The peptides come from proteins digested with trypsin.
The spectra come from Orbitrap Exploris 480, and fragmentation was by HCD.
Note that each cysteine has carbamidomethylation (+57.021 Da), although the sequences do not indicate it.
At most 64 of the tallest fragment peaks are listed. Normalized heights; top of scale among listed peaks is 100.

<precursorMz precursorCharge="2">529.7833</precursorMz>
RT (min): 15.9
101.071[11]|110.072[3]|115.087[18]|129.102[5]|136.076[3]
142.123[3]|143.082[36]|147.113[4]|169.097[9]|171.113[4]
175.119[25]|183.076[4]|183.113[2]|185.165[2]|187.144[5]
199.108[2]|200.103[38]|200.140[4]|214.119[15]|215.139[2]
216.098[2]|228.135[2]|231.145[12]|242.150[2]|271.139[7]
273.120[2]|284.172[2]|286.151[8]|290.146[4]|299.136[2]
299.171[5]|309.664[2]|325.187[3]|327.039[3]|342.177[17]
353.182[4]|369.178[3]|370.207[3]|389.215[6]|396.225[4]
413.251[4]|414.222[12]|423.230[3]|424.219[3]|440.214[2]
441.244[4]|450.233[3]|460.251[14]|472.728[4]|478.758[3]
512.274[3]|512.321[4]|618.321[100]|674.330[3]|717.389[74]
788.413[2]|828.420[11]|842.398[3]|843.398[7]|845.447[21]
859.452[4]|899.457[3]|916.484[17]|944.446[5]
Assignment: AAAQVSAAVDR
ID confidence: confident, 99%
PTMs: none | Molecular formula: C43H75N15O16 | Explained intensity: 78% | Cleavages seen: 8 of 10 | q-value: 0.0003 | Source protein: Aldehyde dehydrogenase (C0Q91_21180, A0A126Y6T8) | Species: Streptomyces albidoflavus | Precursor neutral mass: 1057.552 Da
Peak identities:
101.071[11] = imm(Q)|110.072[3] = unassigned|115.087[18] = a2|129.102[5] = unassigned|136.076[3] = unassigned
142.123[3] = unassigned|143.082[36] = b2|147.113[4] = unassigned|169.097[9] = unassigned|171.113[4] = int(AV)
175.119[25] = y1|183.076[4] = unassigned|183.113[2] = unassigned|185.165[2] = unassigned|187.144[5] = unassigned
199.108[2] = unassigned|200.103[38] = int(AQ)|200.140[4] = int(QV-CO)|214.119[15] = b3|215.139[2] = unassigned
216.098[2] = unassigned|228.135[2] = int(QV)|231.145[12] = unassigned|242.150[2] = int(AAV)|271.139[7] = int(AAQ)
273.120[2] = y2-NH3|284.172[2] = unassigned|286.151[8] = unassigned|290.146[4] = y2|299.136[2] = unassigned
299.171[5] = int(AQV)|309.664[2] = y6(2+)|325.187[3] = unassigned|327.039[3] = unassigned|342.177[17] = b4
353.182[4] = unassigned|369.178[3] = unassigned|370.207[3] = int(AAQV)|389.215[6] = y3|396.225[4] = unassigned
413.251[4] = a5|414.222[12] = y8-H2O(2+)|423.230[3] = y8(2+)|424.219[3] = b5-NH3|440.214[2] = unassigned
441.244[4] = b5|450.233[3] = y9-NH3(2+)|460.251[14] = y4|472.728[4] = unassigned|478.758[3] = unassigned
512.274[3] = unassigned|512.321[4] = unassigned|618.321[100] = y6|674.330[3] = unassigned|717.389[74] = y7
788.413[2] = unassigned|828.420[11] = y8-NH3|842.398[3] = unassigned|843.398[7] = unassigned|845.447[21] = y8
859.452[4] = unassigned|899.457[3] = y9-NH3|916.484[17] = y9|944.446[5] = unassigned